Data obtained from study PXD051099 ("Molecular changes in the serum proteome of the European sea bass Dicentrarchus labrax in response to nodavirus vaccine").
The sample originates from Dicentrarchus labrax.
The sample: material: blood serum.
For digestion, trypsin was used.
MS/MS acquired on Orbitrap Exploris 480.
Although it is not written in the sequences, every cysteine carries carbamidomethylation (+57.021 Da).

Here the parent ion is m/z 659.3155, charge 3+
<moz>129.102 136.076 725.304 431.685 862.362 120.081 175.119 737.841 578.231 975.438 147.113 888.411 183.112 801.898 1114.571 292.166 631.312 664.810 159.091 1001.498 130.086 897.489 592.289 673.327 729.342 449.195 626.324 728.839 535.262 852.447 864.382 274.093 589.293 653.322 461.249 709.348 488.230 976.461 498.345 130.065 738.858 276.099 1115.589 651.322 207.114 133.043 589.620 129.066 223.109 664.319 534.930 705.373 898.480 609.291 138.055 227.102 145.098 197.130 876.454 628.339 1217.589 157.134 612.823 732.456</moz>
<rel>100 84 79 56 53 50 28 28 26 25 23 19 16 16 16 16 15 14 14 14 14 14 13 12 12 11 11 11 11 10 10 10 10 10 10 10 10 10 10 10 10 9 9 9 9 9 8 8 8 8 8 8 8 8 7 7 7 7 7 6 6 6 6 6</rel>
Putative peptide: [Gln->pyro-Glu]-QVYKEQEILHFECNR
Certainty: very strong
Modified residues: cyclisation to pyroglutamate on the N-terminus
Calculated monoisotopic mass: 1974.9258 Da
Precursor mass error: -0.6 ppm
Matched intensity: 62%
Bonds covered: 11 of 14
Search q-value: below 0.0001
Organism: Dicentrarchus labrax
Stretches of unproven order: Q1-Y3, C13-N14
Matched peaks: imm. Y at 136.076, y5 at 725.304, y6 2+ at 431.685, y6 at 862.362, imm. F at 120.081, y1 at 175.119, y11 2+ at 737.841, y4 at 578.231, y7 at 975.438, b7 at 888.411, a2 at 183.112, y12 2+ at 801.898, b9 at 1114.571, int YK at 292.166, b5 at 631.312, y10-NH3 2+ at 664.810, b8 at 1001.498, y10 2+ at 673.327, y11-NH3 2+ at 729.342, y3 at 449.195, b10 2+ at 626.324, y11-H2O 2+ at 728.839, y12 3+ 13C at 535.262, prec-H2O 3+ at 653.322, y7 2+ at 488.230, imm. C(cam) at 133.043, y10-H2O 2+ at 664.319, y12 3+ at 534.930, y9 2+ at 609.291, y9 at 1217.589